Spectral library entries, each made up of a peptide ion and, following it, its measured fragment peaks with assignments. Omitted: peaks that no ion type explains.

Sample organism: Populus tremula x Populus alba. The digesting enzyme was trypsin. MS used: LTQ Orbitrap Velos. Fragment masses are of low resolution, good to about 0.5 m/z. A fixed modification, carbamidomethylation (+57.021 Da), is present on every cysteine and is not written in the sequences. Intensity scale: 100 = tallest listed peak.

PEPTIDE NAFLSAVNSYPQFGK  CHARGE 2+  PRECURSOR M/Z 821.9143
333.16 18 b3+
351.20 9 y3+
446.24 8 b4+
515.32 3 b5-H2O+
533.39 4 b5+
558.39 5 y5-H2O+
576.35 100 y5+
577.33 20 y5+ isotope
586.33 7 b6-H2O+
604.31 8 b6+
685.40 7 b7-H2O+
686.43 12 b7-NH3+
687.41 4 b7-NH3+ isotope
703.44 14 b7+
729.60 15 y13++
739.44 26 y6+
740.47 10 y6+ isotope
886.46 4 b9-H2O+
904.54 12 b9+
905.56 5 b9+ isotope
940.55 57 y8+
941.52 18 y8+ isotope
1039.63 31 y9+
1040.61 12 y9+ isotope
1049.59 18 b10-H2O+
1067.58 23 b10+
1068.54 12 b10+ isotope
1093.62 3 y10-NH3+
1110.62 16 y10+
1111.71 10 y10+ isotope
1180.71 5 y11-NH3+
1197.68 29 y11+
1198.74 16 y11+ isotope
1310.79 11 y12+
1311.91 8 y12+ isotope
1421.81 2 b13-H2O+
1422.85 3 b13-NH3+
1439.80 10 b13+
1440.86 10 b13+ isotope
1457.85 2 y13+
Estimated probability: 0.99

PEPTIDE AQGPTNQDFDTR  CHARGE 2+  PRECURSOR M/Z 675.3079
276.09 28 y2+
391.25 14 y3+
538.54 12 y9-H2O++ or y4+
547.48 22 y9++
566.96 15 y10-H2O++
575.95 100 y10++
653.35 38 y5+
781.44 12 y6+
782.46 6 y6+ isotope
795.46 6 b8-NH3+
812.46 5 b8+
959.48 3 b9+
1074.57 21 b10+
1093.61 13 y9+
1094.54 6 y9+ isotope
1150.66 39 y10+
1151.58 21 y10+ isotope
Estimated probability: 0.99